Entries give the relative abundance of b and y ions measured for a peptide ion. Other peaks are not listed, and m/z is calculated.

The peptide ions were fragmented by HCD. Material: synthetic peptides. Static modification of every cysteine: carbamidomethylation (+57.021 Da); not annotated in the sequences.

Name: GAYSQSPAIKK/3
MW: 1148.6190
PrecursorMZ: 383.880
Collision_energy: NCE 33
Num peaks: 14
129.066 40 b2
147.113 52 y1
275.208 100 y2
278.694 21 y5^2
292.129 7 b3
322.211 4 y6^2
379.161 6 b4
388.292 23 y3
429.756 9 y8^2
459.329 23 y4
556.382 91 y5
643.414 83 y6
771.472 11 y7
858.504 32 y8

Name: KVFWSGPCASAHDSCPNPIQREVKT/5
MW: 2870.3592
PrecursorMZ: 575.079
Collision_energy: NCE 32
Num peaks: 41
120.066 50 y1
228.171 25 b2
248.160 45 y2
281.163 11 b4^2
324.194 9 y8^3
324.679 4 b5^2
347.229 18 y3
362.208 3 y9^3
375.239 33 b3
380.719 3 y6^2
394.559 10 y10^3
437.261 4 y7^2
485.788 100 y8^2
517.250 10 b9^2
560.942 14 y14^3
561.318 25 b4
584.621 7 y15^3
591.336 48 y10^2
613.632 25 y16^3
637.311 45 y17^3
648.350 21 b5
671.351 10 y11^2
690.655 48 y18^3
705.372 84 b6
714.867 18 y12^2
722.327 6 b13^2
723.005 48 y19^3
742.013 16 y20^3
760.431 46 y6
765.843 6 b14^2
771.023 9 y21^3
772.380 20 y13^2
840.910 18 y14^2
845.859 10 b15^2
873.515 12 y7
876.428 6 y15^2
919.944 13 y16^2
955.463 12 y17^2
970.568 59 y8
1035.478 10 y18^2
1181.664 9 y10

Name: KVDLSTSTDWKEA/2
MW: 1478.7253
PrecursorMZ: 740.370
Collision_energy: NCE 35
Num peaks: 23
219.098 7 y2
228.171 22 b2
343.198 51 b3
347.193 84 y3
456.282 28 b4
533.272 33 y4
543.314 18 b5
567.277 3 b10^2
644.361 13 b6
648.299 8 y5
695.846 13 b12^2
731.393 12 b7
749.346 5 y6
832.441 11 b8
836.378 7 y7
937.426 6 y8
947.468 100 b9
1024.458 12 y9
1133.547 24 b10
1137.542 5 y10
1252.569 11 y11
1261.642 4 b11
1351.638 2 y12

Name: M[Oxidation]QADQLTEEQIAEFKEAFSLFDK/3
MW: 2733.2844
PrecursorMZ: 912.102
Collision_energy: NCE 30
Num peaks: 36
147.113 19 y1
262.140 30 y2
276.101 100 b2
347.138 65 b3
409.208 37 y3
462.165 29 b4
522.292 15 y4
542.787 4 y9^2
590.224 16 b5
609.324 25 y5
616.322 8 y10^2
680.843 5 y11^2
703.308 16 b6
716.361 16 y12^2
756.393 17 y6
772.903 8 y13^2
804.356 9 b7
827.430 20 y7
836.933 9 y14^2
901.454 23 y15^2
933.398 5 b8
956.472 30 y8
965.975 20 y16^2
1016.499 66 y17^2
1062.441 6 b9
1073.041 38 y18^2
1084.567 21 y9
1137.070 14 y19^2
1190.499 10 b10
1194.584 37 y20^2
1230.102 45 y21^2
1231.636 33 y10
1303.583 5 b11
1360.678 22 y11
1431.715 46 y12
1544.800 18 y13

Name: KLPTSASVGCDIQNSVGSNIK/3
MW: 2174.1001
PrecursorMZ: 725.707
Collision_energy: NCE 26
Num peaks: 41
147.113 16 y1
242.186 19 b2
260.197 6 y2
343.198 4 b7^2
374.240 8 y3
421.243 2 b9^2
440.287 4 b4
461.272 15 y4
473.751 11 y9^2
501.258 4 b10^2
518.293 81 y5
527.319 3 b5
530.293 7 y10^2
558.771 31 b11^2
598.356 16 b6
615.313 18 b12^2
617.362 40 y6
667.822 3 y12^2
679.343 12 b13^2
685.388 18 b7
704.394 52 y7
736.364 5 b14^2
745.867 3 y14^2
779.880 17 b15^2
784.456 33 b8
789.383 3 y15^2
818.437 100 y8
829.414 5 b16^2
841.478 15 b9
946.495 75 y9
958.463 9 b19^2
967.468 10 y19^2
1001.508 15 b10
1015.005 5 b20^2
1024.010 7 y20^2
1059.579 7 y10
1116.535 76 b11
1174.606 10 y11
1229.620 26 b12
1357.678 5 b13
1391.658 4 y13